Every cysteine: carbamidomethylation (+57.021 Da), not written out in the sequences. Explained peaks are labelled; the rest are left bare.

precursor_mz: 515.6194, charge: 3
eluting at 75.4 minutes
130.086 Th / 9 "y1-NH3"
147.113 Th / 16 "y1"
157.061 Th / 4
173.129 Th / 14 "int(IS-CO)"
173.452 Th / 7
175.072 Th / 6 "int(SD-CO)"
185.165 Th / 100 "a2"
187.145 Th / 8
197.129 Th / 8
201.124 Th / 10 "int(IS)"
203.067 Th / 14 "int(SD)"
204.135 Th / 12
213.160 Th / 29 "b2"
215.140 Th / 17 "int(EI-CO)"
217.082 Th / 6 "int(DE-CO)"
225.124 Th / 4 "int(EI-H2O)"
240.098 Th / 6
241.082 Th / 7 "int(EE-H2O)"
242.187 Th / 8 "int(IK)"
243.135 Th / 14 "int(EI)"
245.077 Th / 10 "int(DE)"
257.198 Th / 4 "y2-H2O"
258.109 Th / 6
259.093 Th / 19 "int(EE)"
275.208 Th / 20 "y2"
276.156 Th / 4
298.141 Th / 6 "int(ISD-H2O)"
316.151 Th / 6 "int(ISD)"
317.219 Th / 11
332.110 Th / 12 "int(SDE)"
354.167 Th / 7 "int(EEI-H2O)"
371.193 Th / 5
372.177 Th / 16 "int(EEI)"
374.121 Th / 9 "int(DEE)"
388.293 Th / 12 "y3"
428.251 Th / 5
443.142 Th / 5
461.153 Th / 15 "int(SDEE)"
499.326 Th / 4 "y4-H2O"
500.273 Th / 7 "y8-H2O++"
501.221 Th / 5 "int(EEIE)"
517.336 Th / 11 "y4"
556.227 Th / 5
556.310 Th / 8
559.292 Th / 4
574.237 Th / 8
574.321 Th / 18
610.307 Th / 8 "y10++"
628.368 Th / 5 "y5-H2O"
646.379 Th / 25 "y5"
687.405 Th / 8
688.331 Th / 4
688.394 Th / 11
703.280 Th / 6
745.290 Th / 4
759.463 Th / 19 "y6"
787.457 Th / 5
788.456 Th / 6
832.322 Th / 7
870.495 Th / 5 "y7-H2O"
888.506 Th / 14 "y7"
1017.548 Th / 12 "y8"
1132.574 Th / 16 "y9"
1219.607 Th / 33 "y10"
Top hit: LVISDEEIEEIKK
Estimated confidence: 99%
Calculated monoisotopic mass: 1543.8345 Da | Mass error: +1.2 ppm | Matched intensity: 76% | Cleavages seen: 11 of 12 | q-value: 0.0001 | Measured neutral mass: 1543.836 Da
Probably mixed in: GMKLEEATIEQLGK [z=3] - y2 204.135, y3 317.219, b5 559.292, y5 574.321, y6 687.405, b6 688.331, y7 788.456

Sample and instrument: Sample organism: Fusobacterium nucleatum subsp. nucleatum ATCC 23726. Experimental condition: strain: ATCC 23726; material: cells; genome: NZ_CP028109.1. Digested with trypsin. Setup: Orbitrap Fusion, HCD.